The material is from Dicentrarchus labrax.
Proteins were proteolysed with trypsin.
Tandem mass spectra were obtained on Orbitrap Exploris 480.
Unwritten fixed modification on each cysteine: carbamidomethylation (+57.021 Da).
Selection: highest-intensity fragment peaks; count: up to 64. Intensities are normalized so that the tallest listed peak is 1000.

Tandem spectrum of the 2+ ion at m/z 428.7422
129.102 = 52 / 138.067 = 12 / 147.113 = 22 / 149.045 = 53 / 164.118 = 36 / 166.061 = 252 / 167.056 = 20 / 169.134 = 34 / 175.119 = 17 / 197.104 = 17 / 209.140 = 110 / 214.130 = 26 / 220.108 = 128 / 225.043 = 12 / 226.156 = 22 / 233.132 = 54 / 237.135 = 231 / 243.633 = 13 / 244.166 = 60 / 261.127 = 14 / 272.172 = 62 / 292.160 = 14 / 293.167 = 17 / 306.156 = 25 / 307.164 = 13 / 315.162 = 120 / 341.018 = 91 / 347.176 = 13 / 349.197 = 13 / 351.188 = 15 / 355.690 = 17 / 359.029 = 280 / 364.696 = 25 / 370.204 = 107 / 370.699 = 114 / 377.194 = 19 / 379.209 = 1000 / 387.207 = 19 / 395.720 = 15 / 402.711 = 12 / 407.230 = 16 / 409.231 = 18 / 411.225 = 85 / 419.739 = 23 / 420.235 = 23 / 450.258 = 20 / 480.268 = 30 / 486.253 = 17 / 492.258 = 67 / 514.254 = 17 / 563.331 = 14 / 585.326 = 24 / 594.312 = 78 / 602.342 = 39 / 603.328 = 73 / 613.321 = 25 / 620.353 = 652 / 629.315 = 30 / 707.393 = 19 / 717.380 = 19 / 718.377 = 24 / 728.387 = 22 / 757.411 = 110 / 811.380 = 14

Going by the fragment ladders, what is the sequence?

Neutral precursor mass: 855.470 Da, from m/z 428.7422 at charge 2+.

y ladder from the C-terminus, baseline water + proton = 19.018:
y1 147.113: +128.095 = K
y2 244.166: +97.053 = P
y3 407.230: +163.064 = Y
y4 563.331: +156.101 = R
y5 620.353: +57.022 = G
y6 757.411: +137.058 = H
How far from the last y ion to MH+? 99.07 = V

b series | from N-terminus | start H+ (1.007):
b2 237.135: +236.128 = a gap that may be H + V (this step gives no order)
b4 450.258: +213.123 = a gap that may be G + R, or N + V (this step gives no order)
b5 613.321: +163.063 = Y
Gap from the last b ion to MH+ - H2O: 225.15 = a gap that may be K + P (this step gives no order)

The assignment is VHGRYPK, and calculation gives its mass as 855.472 Da.

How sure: 99%
Marked peaks: 129.102 -> y1-H2O+; 147.113 -> y1+; 209.140 -> a2+; 214.130 -> int(GR); 226.156 -> y2-H2O+; 237.135 -> b2+; 244.166 -> y2+; 307.164 -> b5++; 347.176 -> b6-NH3++; 351.188 -> int(HGR); 355.690 -> b6++; 370.699 -> y6-NH3++; 377.194 -> int(GRY); 379.209 -> y6++; 407.230 -> y3+; 419.739 -> precursor-H2O++; 420.235 -> precursor-NH3++; 450.258 -> b4+; 514.254 -> int(HGRY); 563.331 -> y4+; 585.326 -> a5+; 603.328 -> y5-NH3+; 613.321 -> b5+; 620.353 -> y5+; 757.411 -> y6+